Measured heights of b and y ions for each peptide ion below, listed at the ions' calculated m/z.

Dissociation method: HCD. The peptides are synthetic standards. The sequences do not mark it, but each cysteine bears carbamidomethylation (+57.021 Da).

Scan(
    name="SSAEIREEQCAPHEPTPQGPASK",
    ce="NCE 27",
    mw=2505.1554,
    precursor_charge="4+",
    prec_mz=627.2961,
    mass_to_charge=np.array([778.038,754.359,711.344,175.071,807.048,342.687,684.367,882.468,911.905,673.650,459.256,738.849,608.272,702.317,812.855,147.113,441.738,375.151,802.878,402.235,574.788,234.145,787.357,1011.511,246.108,542.239,451.714]),
    abundance=np.array([100,34,22,22,20,11,11,10,8,8,7,6,4,4,4,3,3,3,3,3,2,2,2,2,2,2,2]),
    ann=["y21+++","y20+++","y19+++","b2","y22+++","y7++","y7","y9","b16++","y18+++","y5","y14++","b16+++","b19+++","b14++","y1","y9++","b4","y15++","y4","y11++","y2","b22+++","y10","b3","b14+++","b8++"]
)

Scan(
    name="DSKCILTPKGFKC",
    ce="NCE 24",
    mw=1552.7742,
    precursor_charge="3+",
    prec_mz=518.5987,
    mass_to_charge=np.array([179.048,368.694,612.317,688.374,736.381,419.218,676.365,604.276,511.233,409.707,717.360,818.408,532.302,837.429,491.192,203.066,639.328,475.760,359.184,307.143,331.161,950.513,719.881,1247.645,454.212]),
    abundance=np.array([100,92,89,67,50,33,28,25,25,22,19,17,15,13,9,9,8,8,7,6,4,4,3,3,2]),
    ann=["y1","y6++","y10++","b12++","y6","y7++","y11++","b5","y4","b7++","b6","b7","y9++","y7","b4","b2","y5","y8++","b6++","y2","b3","y8","y12++","b11","y3"]
)

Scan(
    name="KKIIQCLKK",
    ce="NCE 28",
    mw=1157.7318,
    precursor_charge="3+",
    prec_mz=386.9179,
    mass_to_charge=np.array([129.102,515.826,548.323,676.381,789.465,147.113,451.778,275.208,242.186,388.292,902.549,395.236,884.539,370.281,257.197,274.665,483.365,506.820,386.231]),
    abundance=np.array([100,54,33,28,22,22,20,11,10,10,10,9,7,6,5,5,4,4,3]),
    ann=["b2++","y8++","y4","y5","y6","y1","y7++","y2","b4++","y3","y7","y6++","b7","b3","b2","y4++","b4","b8++","b6++"]
)

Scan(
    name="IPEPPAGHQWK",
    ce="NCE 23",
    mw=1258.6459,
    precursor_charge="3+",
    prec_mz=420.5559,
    mass_to_charge=np.array([460.741,461.251,573.788,920.474,412.214,823.421,211.144,525.262,655.331,299.658,340.187,333.192,147.113,328.169,726.368,437.239,662.351,598.310,400.208]),
    abundance=np.array([100,50,38,14,6,5,4,3,3,2,2,1,1,1,1,1,1,1,1]),
    ann=["y8++","y3","y10++","y8","y7++","y7","b2","y9++","y5","y4++","b3","y2","y1","y5++","y6","b4","b7","y4","b8++"]
)

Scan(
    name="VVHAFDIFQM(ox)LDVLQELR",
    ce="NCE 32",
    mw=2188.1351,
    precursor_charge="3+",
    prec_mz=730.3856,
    mass_to_charge=np.array([872.484,782.420,658.388,985.568,757.457,669.336,545.304,929.488,602.795,1132.603,1057.547,288.203,175.119,465.248,417.246,407.240,336.203,529.277,554.309,1204.582,329.698,168.605]),
    abundance=np.array([100,69,59,53,46,39,39,29,22,22,20,19,18,14,13,13,13,12,6,6,4,3]),
    ann=["y7","b7","y5","y8","y6","b6","y4","b8","b10++","y9","b9","y2","y1","b8++","y3","b4","b3","b9++","b5","b10","y5++","b3++"]
)

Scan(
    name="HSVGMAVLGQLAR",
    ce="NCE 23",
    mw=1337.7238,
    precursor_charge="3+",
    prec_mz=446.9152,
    mass_to_charge=np.array([544.320,682.334,583.266,657.404,329.206,487.299,341.671,359.240,512.229,292.136,246.156,398.213,756.473,795.418,381.188,175.119,378.740,272.664,244.153,426.723,225.098,980.498,827.510,324.167,852.440]),
    abundance=np.array([100,69,63,48,19,14,11,10,9,8,7,5,4,3,3,3,3,3,2,2,1,1,1,1,1]),
    ann=["y5","b7","b6","y6","y6++","y4","b7++","y3","b5","b6++","y2","b8++","y7","b8","b4","y1","y7++","y5++","y4++","b9++","b2","b10","y8","b3","b9"]
)

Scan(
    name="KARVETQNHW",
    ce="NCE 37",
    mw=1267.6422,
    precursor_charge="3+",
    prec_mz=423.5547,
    mass_to_charge=np.array([342.156,927.501,205.097,343.203,813.458,570.781,584.352]),
    abundance=np.array([100,82,59,32,29,26,25]),
    ann=["y2","b8","y1","b6++","b7","y9++","b5"]
)

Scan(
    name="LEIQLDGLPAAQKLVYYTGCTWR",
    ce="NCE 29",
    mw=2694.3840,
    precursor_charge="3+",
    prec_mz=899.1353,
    mass_to_charge=np.array([243.134,907.456,1106.472,1050.023,1205.541,943.409,992.509,1318.625,780.346,484.277,356.218,679.298,1170.594,1446.720,1813.905,1227.136,175.119,823.411,769.409,1574.778,963.998,597.361,882.493,622.277,1291.657,361.198,712.388,723.864,462.246,1645.816,858.930,472.208,340.153,876.998,1249.679]),
    abundance=np.array([100,97,77,39,35,34,31,30,24,21,20,17,15,12,11,9,9,9,8,8,7,6,6,5,4,4,4,4,4,3,3,2,2,2,2]),
    ann=["b2","y15++","y8","y18++","y9","y7","y17++","y10","y6","b4","b3","y5","y20++","y11","y15","y21++","y1","y13++","b7","y12","y16++","b5","b8","y4","y22++","y2","b6","y11++","y3","y13","y14++","y7++","y5++","b16++","b12"]
)

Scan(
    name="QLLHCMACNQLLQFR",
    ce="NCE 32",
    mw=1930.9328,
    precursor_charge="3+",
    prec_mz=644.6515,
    mass_to_charge=np.array([563.330,676.414,450.246,175.119,322.187,804.473,242.150,918.516,854.401,355.234,564.741,1078.546,1014.432,783.364,492.293,652.324,628.770,427.704,1149.583,1128.475]),
    abundance=np.array([100,65,41,29,24,19,18,16,16,12,9,9,8,7,6,5,5,4,4,3]),
    ann=["y4","y5","y3","y1","y2","y6","b2","y7","b7","b3","b9++","y8","b8","b6","b4","b5","b10++","b7++","y9","b9"]
)

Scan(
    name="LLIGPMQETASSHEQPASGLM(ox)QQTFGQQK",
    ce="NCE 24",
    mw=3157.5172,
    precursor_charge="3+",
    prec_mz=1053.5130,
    mass_to_charge=np.array([227.175,1410.140,1381.629,768.877,1203.553,1466.682,340.259,1378.655,397.281,1088.508,1368.658,1267.582,1139.032,1009.473,1350.144,1111.520,1536.748,684.832,708.367,147.113,895.941,607.320]),
    abundance=np.array([100,40,33,31,24,21,20,19,15,15,14,13,13,13,12,12,12,11,11,8,8,7]),
    ann=["b2","y26++","y25++","y14++","y22++","y27++","b3","b26++","b4","y20++","y12","y23++","y21++","y18++","b25++","y9","y14","y12++","y6","y1","b17++","y5"]
)

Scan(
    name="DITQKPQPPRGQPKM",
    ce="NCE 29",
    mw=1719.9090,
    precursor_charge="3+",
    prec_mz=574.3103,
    mass_to_charge=np.array([568.306,746.906,673.862,632.353,229.118,696.382,910.493,786.436,150.058,330.166,455.750,1135.604,375.206,722.389,458.225,811.431,278.153,586.320,683.372,813.440,519.779,609.833]),
    abundance=np.array([100,62,51,39,31,16,15,14,11,11,10,9,8,3,3,3,3,2,1,1,1,1]),
    ann=["y10++","y13++","b12++","y11++","b2","y12++","y8","b14++","y1","b3","y8++","y10","y3","b13++","b4","b7","y2","b5","b6","y7","y9++","b11++"]
)

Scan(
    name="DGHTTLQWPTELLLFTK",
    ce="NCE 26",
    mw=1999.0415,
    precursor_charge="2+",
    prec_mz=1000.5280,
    mass_to_charge=np.array([1061.624,1247.703,753.353,939.432,1375.762,914.504,625.294,411.162,1589.894,395.229,310.115,1488.846,1690.941,512.210,1605.827,248.160,943.015,508.313,746.875,690.333,1492.743,803.417,1752.896,1379.659,927.475,621.397,734.481,147.113,1266.575,633.791,876.951,964.571]),
    abundance=np.array([100,87,75,67,58,45,37,31,30,30,29,26,25,18,18,16,15,15,13,12,12,10,10,9,9,8,7,4,3,2,2,2]),
    ann=["y9","y10","b7","b8","y11","y15++","b6","b4","y13","y3","b3","y12","y14","b5","b14","y2","y16++","y4","b13++","b12++","b13","b14++","b15","b12","b16++","y5","y6","y1","b11","b11++","b15++","y8"]
)

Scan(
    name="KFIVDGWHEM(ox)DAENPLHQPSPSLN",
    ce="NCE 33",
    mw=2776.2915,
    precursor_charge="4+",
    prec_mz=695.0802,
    mass_to_charge=np.array([133.061,246.145,722.002,276.171,844.872,783.364,430.230,389.255,1018.470,603.350,687.811,1082.500,787.851,679.316,723.330,488.323,949.941,556.780,833.380,492.259,846.451,893.399,630.298,844.725,660.372,879.432,983.510,1112.552,754.353,614.314,966.431,333.177,815.715,702.349,545.288]),
    abundance=np.array([100,13,9,7,6,6,6,5,5,4,4,4,4,4,3,3,3,2,2,2,2,1,1,1,1,1,1,1,1,1,1,1,1,1,1]),
    ann=["y1","y2","b18+++","b2","b14++","b20+++","y4","b3","b17++","b5","b11++","b18++","b13++","b17+++","b12++","b4","b16++","b9++","y15++","b8++","b7","b15++","b10++","b22+++","b6","y8","b8","b9","b19+++","y6","y17++","y3","b21+++","y13++","y10++"]
)

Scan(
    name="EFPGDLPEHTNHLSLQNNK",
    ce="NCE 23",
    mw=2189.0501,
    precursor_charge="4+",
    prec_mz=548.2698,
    mass_to_charge=np.array([638.654,548.953,606.303,766.384,277.118,703.373,511.259,477.262,908.950,616.341,880.440,653.337,584.807,408.732,816.457,822.926,587.296,503.257,147.113,435.893]),
    abundance=np.array([100,29,18,8,8,8,5,3,2,2,2,2,2,1,1,1,1,1,1,1]),
    ann=["y17+++","y14+++","y16+++","y13++","b2","y6","y13+++","y8++","y16++","y5","y15++","y11++","y10++","y7++","y7","y14++","y15+++","y4","y1","y11+++"]
)